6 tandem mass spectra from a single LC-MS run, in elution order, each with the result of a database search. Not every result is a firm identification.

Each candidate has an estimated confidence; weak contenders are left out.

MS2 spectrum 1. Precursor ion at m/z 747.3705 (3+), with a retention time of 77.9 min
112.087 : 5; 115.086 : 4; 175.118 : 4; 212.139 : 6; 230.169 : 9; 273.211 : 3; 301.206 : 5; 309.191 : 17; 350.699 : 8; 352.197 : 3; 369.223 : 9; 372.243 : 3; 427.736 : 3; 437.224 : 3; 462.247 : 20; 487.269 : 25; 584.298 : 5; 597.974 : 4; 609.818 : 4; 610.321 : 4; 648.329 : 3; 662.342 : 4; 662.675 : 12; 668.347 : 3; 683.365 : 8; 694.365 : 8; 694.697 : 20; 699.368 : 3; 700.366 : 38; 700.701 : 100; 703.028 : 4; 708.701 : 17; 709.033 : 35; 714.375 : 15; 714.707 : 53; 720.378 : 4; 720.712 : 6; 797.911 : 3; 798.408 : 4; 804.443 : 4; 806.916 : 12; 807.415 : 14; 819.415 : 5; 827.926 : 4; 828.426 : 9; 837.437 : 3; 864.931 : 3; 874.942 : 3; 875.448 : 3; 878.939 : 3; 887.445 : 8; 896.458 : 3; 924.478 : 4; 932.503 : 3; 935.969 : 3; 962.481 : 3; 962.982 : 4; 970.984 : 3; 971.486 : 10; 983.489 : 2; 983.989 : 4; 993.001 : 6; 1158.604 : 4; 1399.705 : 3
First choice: [TMT6plex]-AADGRPGS[Phospho]PEQGPQGRPPR at M+1 (very likely)
PTMs: a TMT 6/10/11-plex tag on the N-terminus and phosphorylation on S8
Monoisotopic mass: 2238.0858 Da
Cleavages seen: 8 of 18
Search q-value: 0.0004
Assigned peaks:
112.087 : 5 (imm. R-NH3); 115.086 : 4 (none); 175.118 : 4 (y1); 212.139 : 6 (none); 230.169 : 9 (tag ion); 273.211 : 3 (a1); 301.206 : 5 (b1); 309.191 : 17 (none); 350.699 : 8 (b5^2); 352.197 : 3 (y3-NH3); 369.223 : 9 (y3); 372.243 : 3 (b2); 427.736 : 3 (b7^2); 437.224 : 3 (none); 462.247 : 20 (b8-H3PO4^2); 487.269 : 25 (b3); 584.298 : 5 (none); 597.974 : 4 (none); 609.818 : 4 (y11^2); 610.321 : 4 (y11^2 13C); 648.329 : 3 (none); 662.342 : 4 (none); 662.675 : 12 (none); 668.347 : 3 (none); 683.365 : 8 (b5-NH3); 694.365 : 8 (none); 694.697 : 20 (none); 699.368 : 3 (none); 700.366 : 38 (none); 700.701 : 100 (none); 703.028 : 4 (none); 708.701 : 17 (none); 709.033 : 35 (none); 714.375 : 15 (precursor-H3PO4^3); 714.707 : 53 (precursor-H3PO4^3 13C); 720.378 : 4 (none); 720.712 : 6 (none); 797.911 : 3 (none); 798.408 : 4 (none); 804.443 : 4 (none); 806.916 : 12 (none); 807.415 : 14 (none); 819.415 : 5 (none); 827.926 : 4 (y16-H3PO4^2); 828.426 : 9 (y16-H3PO4^2 13C); 837.437 : 3 (b7-NH3); 864.931 : 3 (none); 874.942 : 3 (none); 875.448 : 3 (none); 878.939 : 3 (none); 887.445 : 8 (none); 896.458 : 3 (none); 924.478 : 4 (none); 932.503 : 3 (none); 935.969 : 3 (none); 962.481 : 3 (none); 962.982 : 4 (none); 970.984 : 3 (none); 971.486 : 10 (none); 983.489 : 2 (none); 983.989 : 4 (none); 993.001 : 6 (none); 1158.604 : 4 (none); 1399.705 : 3 (none)

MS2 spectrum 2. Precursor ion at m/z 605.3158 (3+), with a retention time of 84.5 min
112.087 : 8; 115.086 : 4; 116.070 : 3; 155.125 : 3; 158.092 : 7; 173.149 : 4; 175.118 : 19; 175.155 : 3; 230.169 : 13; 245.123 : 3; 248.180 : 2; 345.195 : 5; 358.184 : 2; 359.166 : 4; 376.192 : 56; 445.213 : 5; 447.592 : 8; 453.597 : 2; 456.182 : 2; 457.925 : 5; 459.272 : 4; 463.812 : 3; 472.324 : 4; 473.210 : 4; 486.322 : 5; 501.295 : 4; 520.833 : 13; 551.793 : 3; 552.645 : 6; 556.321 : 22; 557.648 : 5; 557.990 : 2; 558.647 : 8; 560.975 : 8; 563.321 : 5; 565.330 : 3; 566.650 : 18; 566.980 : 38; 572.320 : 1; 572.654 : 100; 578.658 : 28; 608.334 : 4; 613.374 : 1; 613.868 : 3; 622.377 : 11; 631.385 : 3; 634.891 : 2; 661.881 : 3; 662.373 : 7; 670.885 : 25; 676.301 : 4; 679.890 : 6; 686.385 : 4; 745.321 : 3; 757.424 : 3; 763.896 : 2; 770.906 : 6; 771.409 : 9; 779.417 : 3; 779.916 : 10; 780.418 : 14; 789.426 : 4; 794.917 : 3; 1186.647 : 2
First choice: [TMT6plex]-DRLK[TMT6plex]S[Phospho]AGGN[Deamidated]GGSR (likely)
Assigned peaks:
112.087 : 8 (imm. R-NH3); 115.086 : 4 (none); 116.070 : 3 (none); 155.125 : 3 (none); 158.092 : 7 (y1-NH3); 173.149 : 4 (none); 175.118 : 19 (y1); 175.155 : 3 (none); 230.169 : 13 (tag ion); 245.123 : 3 (y2-NH3); 248.180 : 2 (none); 345.195 : 5 (b1); 358.184 : 2 (y4-H2O); 359.166 : 4 (y4-NH3); 376.192 : 56 (y4); 445.213 : 5 (none); 447.592 : 8 (none); 453.597 : 2 (none); 456.182 : 2 (none); 457.925 : 5 (none); 459.272 : 4 (none); 463.812 : 3 (none); 472.324 : 4 (none); 473.210 : 4 (y5-H2O); 486.322 : 5 (b4^2); 501.295 : 4 (b2); 520.833 : 13 (b5-H3PO4^2); 551.793 : 3 (y10-H3PO4^2); 552.645 : 6 (none); 556.321 : 22 (none); 557.648 : 5 (none); 557.990 : 2 (none); 558.647 : 8 (none); 560.975 : 8 (none); 563.321 : 5 (none); 565.330 : 3 (none); 566.650 : 18 (none); 566.980 : 38 (none); 572.320 : 1 (none); 572.654 : 100 (precursor-H3PO4^3); 578.658 : 28 (none); 608.334 : 4 (y11-H3PO4^2); 613.374 : 1 (b8-H3PO4^2); 613.868 : 3 (none); 622.377 : 11 (none); 631.385 : 3 (none); 634.891 : 2 (none); 661.881 : 3 (none); 662.373 : 7 (none); 670.885 : 25 (b9-H3PO4^2); 676.301 : 4 (y8); 679.890 : 6 (none); 686.385 : 4 (y12-H3PO4^2); 745.321 : 3 (y9-H3PO4); 757.424 : 3 (none); 763.896 : 2 (none); 770.906 : 6 (none); 771.409 : 9 (none); 779.417 : 3 (none); 779.916 : 10 (none); 780.418 : 14 (none); 789.426 : 4 (none); 794.917 : 3 (none); 1186.647 : 2 (none)

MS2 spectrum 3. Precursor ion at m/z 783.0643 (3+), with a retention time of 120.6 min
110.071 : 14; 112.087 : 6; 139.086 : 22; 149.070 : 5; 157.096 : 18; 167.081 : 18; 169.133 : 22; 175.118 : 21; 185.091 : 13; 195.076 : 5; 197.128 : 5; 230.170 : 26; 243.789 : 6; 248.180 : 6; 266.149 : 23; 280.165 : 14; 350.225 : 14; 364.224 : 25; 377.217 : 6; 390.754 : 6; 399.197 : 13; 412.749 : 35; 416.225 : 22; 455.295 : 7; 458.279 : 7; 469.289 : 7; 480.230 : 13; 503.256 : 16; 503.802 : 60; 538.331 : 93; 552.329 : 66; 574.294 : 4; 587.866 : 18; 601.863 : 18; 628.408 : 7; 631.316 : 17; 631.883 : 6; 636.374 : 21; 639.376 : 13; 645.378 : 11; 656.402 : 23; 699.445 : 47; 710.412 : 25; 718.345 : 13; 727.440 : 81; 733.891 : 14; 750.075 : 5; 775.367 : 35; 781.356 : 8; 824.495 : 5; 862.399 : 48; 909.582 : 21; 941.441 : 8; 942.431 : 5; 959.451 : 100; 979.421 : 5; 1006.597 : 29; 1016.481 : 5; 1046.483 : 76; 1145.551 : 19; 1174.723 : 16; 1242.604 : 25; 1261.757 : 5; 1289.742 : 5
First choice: [TMT6plex]-RAGAAAPLS[Phospho]PVSPSGSGASPSGR at M+1 (near certain)
PTMs: a TMT 6/10/11-plex tag on the N-terminus and phosphorylation on S9
Monoisotopic mass: 2345.1692 Da
Cleavages seen: 16 of 22
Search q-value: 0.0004
Assigned peaks:
110.071 : 14 (none); 112.087 : 6 (imm. R-NH3); 139.086 : 22 (none); 149.070 : 5 (none); 157.096 : 18 (internal-SP-CO); 167.081 : 18 (internal-SP-H2O); 169.133 : 22 (internal-PV-CO); 175.118 : 21 (y1); 185.091 : 13 (internal-SP); 195.076 : 5 (none); 197.128 : 5 (internal-PV); 230.170 : 26 (tag ion); 243.789 : 6 (none); 248.180 : 6 (none); 266.149 : 23 (none); 280.165 : 14 (none); 350.225 : 14 (none); 364.224 : 25 (b6^2); 377.217 : 6 (none); 390.754 : 6 (none); 399.197 : 13 (y4-NH3); 412.749 : 35 (b7^2); 416.225 : 22 (y4); 455.295 : 7 (none); 458.279 : 7 (none); 469.289 : 7 (b8^2); 480.230 : 13 (y11^2); 503.256 : 16 (y5); 503.802 : 60 (b9-H3PO4^2); 538.331 : 93 (none); 552.329 : 66 (b10-H3PO4^2); 574.294 : 4 (y6); 587.866 : 18 (none); 601.863 : 18 (b11-H3PO4^2); 628.408 : 7 (a5); 631.316 : 17 (y7); 631.883 : 6 (none); 636.374 : 21 (none); 639.376 : 13 (b5-NH3); 645.378 : 11 (b12-H3PO4^2); 656.402 : 23 (b5); 699.445 : 47 (a6); 710.412 : 25 (b6-NH3); 718.345 : 13 (y8); 727.440 : 81 (b6); 733.891 : 14 (b13-H2O^2); 750.075 : 5 (precursor-H3PO4^3); 775.367 : 35 (y9); 781.356 : 8 (none); 824.495 : 5 (b7); 862.399 : 48 (y10); 909.582 : 21 (none); 941.441 : 8 (y11-H2O); 942.431 : 5 (y11-NH3); 959.451 : 100 (y11); 979.421 : 5 (none); 1006.597 : 29 (b9-H3PO4); 1016.481 : 5 (none); 1046.483 : 76 (y12); 1145.551 : 19 (y13); 1174.723 : 16 (none); 1242.604 : 25 (y14); 1261.757 : 5 (none); 1289.742 : 5 (b12-H3PO4)

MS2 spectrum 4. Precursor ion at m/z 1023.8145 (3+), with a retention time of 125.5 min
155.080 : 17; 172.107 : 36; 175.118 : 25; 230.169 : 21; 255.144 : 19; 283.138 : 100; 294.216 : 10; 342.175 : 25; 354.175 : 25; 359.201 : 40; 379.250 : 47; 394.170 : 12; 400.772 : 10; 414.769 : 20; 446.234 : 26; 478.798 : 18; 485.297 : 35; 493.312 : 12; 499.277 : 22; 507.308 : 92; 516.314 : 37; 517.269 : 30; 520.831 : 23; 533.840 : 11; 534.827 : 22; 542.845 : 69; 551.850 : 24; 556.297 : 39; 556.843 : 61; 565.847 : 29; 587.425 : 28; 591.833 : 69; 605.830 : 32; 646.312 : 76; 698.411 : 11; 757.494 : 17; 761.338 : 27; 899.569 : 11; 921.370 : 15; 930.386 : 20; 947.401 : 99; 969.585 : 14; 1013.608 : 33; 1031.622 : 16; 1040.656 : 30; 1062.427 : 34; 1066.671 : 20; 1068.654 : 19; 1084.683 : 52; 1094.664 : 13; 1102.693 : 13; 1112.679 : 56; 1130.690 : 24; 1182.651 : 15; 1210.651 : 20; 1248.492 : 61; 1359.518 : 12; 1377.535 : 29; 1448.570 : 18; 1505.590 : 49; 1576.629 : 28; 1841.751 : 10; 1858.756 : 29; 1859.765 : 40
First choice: [TMT6plex]-K[TMT6plex]TS[Phospho]AAGGVPGQAGAEGEDGEDEASPSR at M+1 (very likely); alternatively [TMT6plex]-K[TMT6plex]T[Phospho]SAAGGVPGQAGAEGEDGEDEASPSR at M+1 (long shot)
Localization is not certain.
PTMs: a TMT 6/10/11-plex tag on the N-terminus, a TMT 6/10/11-plex tag on K1 and phosphorylation on S3
Monoisotopic mass: 3067.4137 Da
Cleavages seen: 17 of 26
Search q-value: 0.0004
Assigned peaks, taking the likeliest candidate:
155.080 : 17 (internal-PG); 172.107 : 36 (none); 175.118 : 25 (y1); 230.169 : 21 (tag ion); 255.144 : 19 (none); 283.138 : 100 (internal-PGQ); 294.216 : 10 (b1^2); 342.175 : 25 (y3-NH3); 354.175 : 25 (internal-PGQA); 359.201 : 40 (y3); 379.250 : 47 (b3-H3PO4^2); 394.170 : 12 (none); 400.772 : 10 (none); 414.769 : 20 (b4-H3PO4^2); 446.234 : 26 (y4); 478.798 : 18 (b6-H3PO4^2); 485.297 : 35 (none); 493.312 : 12 (none); 499.277 : 22 (b5^2); 507.308 : 92 (b7-H3PO4^2); 516.314 : 37 (none); 517.269 : 30 (y5); 520.831 : 23 (none); 533.840 : 11 (none); 534.827 : 22 (none); 542.845 : 69 (none); 551.850 : 24 (none); 556.297 : 39 (b7^2); 556.843 : 61 (b8-H3PO4^2); 565.847 : 29 (none); 587.425 : 28 (b1); 591.833 : 69 (none); 605.830 : 32 (b8^2); 646.312 : 76 (y6); 698.411 : 11 (none); 757.494 : 17 (b3-H3PO4); 761.338 : 27 (y7); 899.569 : 11 (b5-H3PO4); 921.370 : 15 (y19-NH3^2); 930.386 : 20 (none); 947.401 : 99 (y9); 969.585 : 14 (none); 1013.608 : 33 (b7-H3PO4); 1031.622 : 16 (none); 1040.656 : 30 (none); 1062.427 : 34 (y10); 1066.671 : 20 (none); 1068.654 : 19 (none); 1084.683 : 52 (none); 1094.664 : 13 (none); 1102.693 : 13 (none); 1112.679 : 56 (b8-H3PO4); 1130.690 : 24 (none); 1182.651 : 15 (a8); 1210.651 : 20 (b8); 1248.492 : 61 (y12); 1359.518 : 12 (y13-H2O); 1377.535 : 29 (y13); 1448.570 : 18 (y14); 1505.590 : 49 (y15); 1576.629 : 28 (y16); 1841.751 : 10 (none); 1858.756 : 29 (y19); 1859.765 : 40 (y19 13C)

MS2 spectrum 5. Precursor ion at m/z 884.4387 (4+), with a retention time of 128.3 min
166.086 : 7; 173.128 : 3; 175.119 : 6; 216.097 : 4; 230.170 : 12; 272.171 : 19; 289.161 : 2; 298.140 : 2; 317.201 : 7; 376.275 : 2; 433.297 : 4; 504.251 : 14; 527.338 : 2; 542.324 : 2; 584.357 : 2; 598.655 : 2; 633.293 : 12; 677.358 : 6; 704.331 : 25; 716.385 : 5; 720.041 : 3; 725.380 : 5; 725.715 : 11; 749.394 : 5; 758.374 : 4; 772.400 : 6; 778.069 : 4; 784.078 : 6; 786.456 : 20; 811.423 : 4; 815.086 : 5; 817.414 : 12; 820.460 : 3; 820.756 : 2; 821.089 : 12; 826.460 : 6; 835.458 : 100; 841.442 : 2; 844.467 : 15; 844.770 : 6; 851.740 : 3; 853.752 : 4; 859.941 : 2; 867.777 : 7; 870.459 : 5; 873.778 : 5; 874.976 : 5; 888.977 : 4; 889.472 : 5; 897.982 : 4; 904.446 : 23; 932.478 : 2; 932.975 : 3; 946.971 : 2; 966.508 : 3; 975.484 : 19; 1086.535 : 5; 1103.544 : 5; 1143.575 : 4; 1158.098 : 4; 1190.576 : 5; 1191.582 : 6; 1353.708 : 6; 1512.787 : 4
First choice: [TMT6plex]-RSS[Phospho]GVGDRRPSQEGLPGPEASQASLAESQGGR at M+2 (toss-up); alternatively [TMT6plex]-RS[Phospho]SGVGDRRPSQEGLPGPEASQASLAESQGGR at M+2 (toss-up); alternatively [TMT6plex]-RSSGVGDRRPS[Phospho]QEGLPGPEASQASLAESQGGR at M+2 (long shot)
Localization is not certain.
Assigned peaks, taking the likeliest candidate:
166.086 : 7 (none); 173.128 : 3 (none); 175.119 : 6 (y1); 216.097 : 4 (none); 230.170 : 12 (tag ion); 272.171 : 19 (none); 289.161 : 2 (y3); 298.140 : 2 (internal-PEA); 317.201 : 7 (none); 376.275 : 2 (none); 433.297 : 4 (none); 504.251 : 14 (y5); 527.338 : 2 (none); 542.324 : 2 (b3-H3PO4); 584.357 : 2 (none); 598.655 : 2 (none); 633.293 : 12 (y6); 677.358 : 6 (none); 704.331 : 25 (y7); 716.385 : 5 (none); 720.041 : 3 (none); 725.380 : 5 (none); 725.715 : 11 (none); 749.394 : 5 (none); 758.374 : 4 (none); 772.400 : 6 (none); 778.069 : 4 (none); 784.078 : 6 (none); 786.456 : 20 (none); 811.423 : 4 (none); 815.086 : 5 (none); 817.414 : 12 (y8); 820.460 : 3 (none); 820.756 : 2 (none); 821.089 : 12 (none); 826.460 : 6 (none); 835.458 : 100 (none); 841.442 : 2 (none); 844.467 : 15 (none); 844.770 : 6 (none); 851.740 : 3 (none); 853.752 : 4 (none); 859.941 : 2 (none); 867.777 : 7 (none); 870.459 : 5 (b7-H3PO4); 873.778 : 5 (none); 874.976 : 5 (none); 888.977 : 4 (none); 889.472 : 5 (none); 897.982 : 4 (none); 904.446 : 23 (y9); 932.478 : 2 (none); 932.975 : 3 (none); 946.971 : 2 (none); 966.508 : 3 (none); 975.484 : 19 (y10); 1086.535 : 5 (none); 1103.544 : 5 (y11); 1143.575 : 4 (none); 1158.098 : 4 (none); 1190.576 : 5 (y12); 1191.582 : 6 (y12 13C); 1353.708 : 6 (none); 1512.787 : 4 (none)

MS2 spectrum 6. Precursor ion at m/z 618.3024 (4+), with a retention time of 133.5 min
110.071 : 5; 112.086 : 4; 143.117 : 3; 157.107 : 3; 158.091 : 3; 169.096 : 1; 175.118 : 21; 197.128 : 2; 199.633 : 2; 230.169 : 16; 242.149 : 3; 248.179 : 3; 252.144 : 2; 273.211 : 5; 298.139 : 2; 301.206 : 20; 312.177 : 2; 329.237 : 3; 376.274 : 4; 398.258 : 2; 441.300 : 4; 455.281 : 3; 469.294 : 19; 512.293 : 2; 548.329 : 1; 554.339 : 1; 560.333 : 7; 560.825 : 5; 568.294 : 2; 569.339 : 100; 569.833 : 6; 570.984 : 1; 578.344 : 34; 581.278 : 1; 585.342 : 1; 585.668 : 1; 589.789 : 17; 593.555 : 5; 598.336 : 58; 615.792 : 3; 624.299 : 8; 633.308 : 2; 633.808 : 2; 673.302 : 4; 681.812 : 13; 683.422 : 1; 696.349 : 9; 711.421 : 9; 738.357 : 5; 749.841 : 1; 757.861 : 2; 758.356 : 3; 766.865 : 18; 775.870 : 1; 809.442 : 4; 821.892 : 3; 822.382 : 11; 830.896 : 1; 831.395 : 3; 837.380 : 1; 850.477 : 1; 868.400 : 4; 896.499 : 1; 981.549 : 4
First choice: [TMT6plex]-APAELQGLDS[Phospho]PGRGDGAQQHR at M+1 (near certain)
PTMs: a TMT 6/10/11-plex tag on the N-terminus and phosphorylation on S10
Monoisotopic mass: 2468.1761 Da
Cleavages seen: 12 of 20
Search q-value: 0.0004
Assigned peaks:
110.071 : 5 (imm. H); 112.086 : 4 (imm. R-NH3); 143.117 : 3 (none); 157.107 : 3 (y1-H2O); 158.091 : 3 (y1-NH3); 169.096 : 1 (internal-PA); 175.118 : 21 (y1); 197.128 : 2 (none); 199.633 : 2 (none); 230.169 : 16 (tag ion); 242.149 : 3 (internal-LQ); 248.179 : 3 (none); 252.144 : 2 (none); 273.211 : 5 (a1); 298.139 : 2 (internal-PAE); 301.206 : 20 (b1); 312.177 : 2 (y2); 329.237 : 3 (none); 376.274 : 4 (none); 398.258 : 2 (b2); 441.300 : 4 (a3); 455.281 : 3 (none); 469.294 : 19 (b3); 512.293 : 2 (none); 548.329 : 1 (none); 554.339 : 1 (none); 560.333 : 7 (none); 560.825 : 5 (none); 568.294 : 2 (y4); 569.339 : 100 (none); 569.833 : 6 (none); 570.984 : 1 (none); 578.344 : 34 (none); 581.278 : 1 (y11-NH3^2); 585.342 : 1 (none); 585.668 : 1 (none); 589.789 : 17 (y11^2); 593.555 : 5 (precursor-H3PO4^4); 598.336 : 58 (b4); 615.792 : 3 (none); 624.299 : 8 (y12-H3PO4^2); 633.308 : 2 (none); 633.808 : 2 (none); 673.302 : 4 (none); 681.812 : 13 (y13-H3PO4^2); 683.422 : 1 (a5); 696.349 : 9 (y6); 711.421 : 9 (b5); 738.357 : 5 (y14-H3PO4^2); 749.841 : 1 (none); 757.861 : 2 (none); 758.356 : 3 (none); 766.865 : 18 (y15-H3PO4^2); 775.870 : 1 (none); 809.442 : 4 (none); 821.892 : 3 (none); 822.382 : 11 (none); 830.896 : 1 (y16-H3PO4^2); 831.395 : 3 (y16-H3PO4^2 13C); 837.380 : 1 (none); 850.477 : 1 (none); 868.400 : 4 (y8); 896.499 : 1 (b7); 981.549 : 4 (none)

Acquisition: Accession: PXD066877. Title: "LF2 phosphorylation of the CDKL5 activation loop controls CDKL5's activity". Sample origin: Chlamydomonas reinhardtii. Sample conditions: method: TMT 6-plex, Q Exactive Plus. Digest: trypsin. The spectra were recorded with HCD fragmentation.